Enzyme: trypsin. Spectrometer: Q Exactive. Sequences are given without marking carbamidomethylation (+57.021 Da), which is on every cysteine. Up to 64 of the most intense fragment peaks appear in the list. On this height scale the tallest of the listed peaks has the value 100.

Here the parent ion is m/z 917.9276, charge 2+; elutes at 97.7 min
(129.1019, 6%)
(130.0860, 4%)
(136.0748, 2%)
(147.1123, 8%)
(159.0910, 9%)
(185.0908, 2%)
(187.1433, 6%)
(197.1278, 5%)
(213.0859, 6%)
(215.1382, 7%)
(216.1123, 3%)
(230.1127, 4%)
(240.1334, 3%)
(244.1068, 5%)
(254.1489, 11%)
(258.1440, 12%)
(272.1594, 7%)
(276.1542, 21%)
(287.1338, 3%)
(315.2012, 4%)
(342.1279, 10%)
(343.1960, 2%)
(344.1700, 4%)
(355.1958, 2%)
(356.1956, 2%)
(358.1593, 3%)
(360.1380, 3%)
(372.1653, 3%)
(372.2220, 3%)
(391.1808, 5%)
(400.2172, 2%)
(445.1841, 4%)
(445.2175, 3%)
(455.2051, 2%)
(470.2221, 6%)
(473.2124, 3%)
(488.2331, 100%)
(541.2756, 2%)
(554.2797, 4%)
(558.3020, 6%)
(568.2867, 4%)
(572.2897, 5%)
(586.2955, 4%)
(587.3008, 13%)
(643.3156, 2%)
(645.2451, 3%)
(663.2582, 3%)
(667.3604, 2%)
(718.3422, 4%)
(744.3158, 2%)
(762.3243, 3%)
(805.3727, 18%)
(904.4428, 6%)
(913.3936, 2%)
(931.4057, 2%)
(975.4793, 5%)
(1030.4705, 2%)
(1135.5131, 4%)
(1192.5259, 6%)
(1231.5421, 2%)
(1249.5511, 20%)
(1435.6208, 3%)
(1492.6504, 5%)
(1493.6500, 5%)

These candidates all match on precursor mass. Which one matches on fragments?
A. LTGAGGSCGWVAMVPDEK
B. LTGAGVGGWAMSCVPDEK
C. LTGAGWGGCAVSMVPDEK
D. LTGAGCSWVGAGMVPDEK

The answer is C.

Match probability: 0.99
Peak assignments: y_1-H2O (129.1019), y_1-NH3 (130.0860), y_1 (147.1123), imm W (159.0910), int PD-CO (185.0908), a_2 (187.1433), b_2-H2O (197.1278), int PD (213.0859), b_2 (215.1382), int GW-CO (216.1123), int TGA (230.1127), int GW (244.1068), b_3-H2O (254.1489), y_2-H2O (258.1440), b_3 (272.1594), y_2 (276.1542), int TGAG (287.1338), a_4 (315.2012), int PDE (342.1279), b_4 (343.1960), int GAGW (372.1653), a_5 (372.2220), y_3 (391.1808), b_5 (400.2172), y_4-H2O (470.2221), y_4 (488.2331), a_6 (558.3020), b_6-H2O (568.2867), b_6 (586.2955), y_5 (587.3008), b_7 (643.3156), y_6 (718.3422), y_7 (805.3727), y_8 (904.4428), b_10-H2O (913.3936), b_10 (931.4057), y_9 (975.4793), b_11 (1030.4705), y_10 (1135.5131), y_11 (1192.5259), y_12-H2O (1231.5421), y_12 (1249.5511), y_13 (1435.6208), y_14 (1492.6504), y_14 isotope (1493.6500)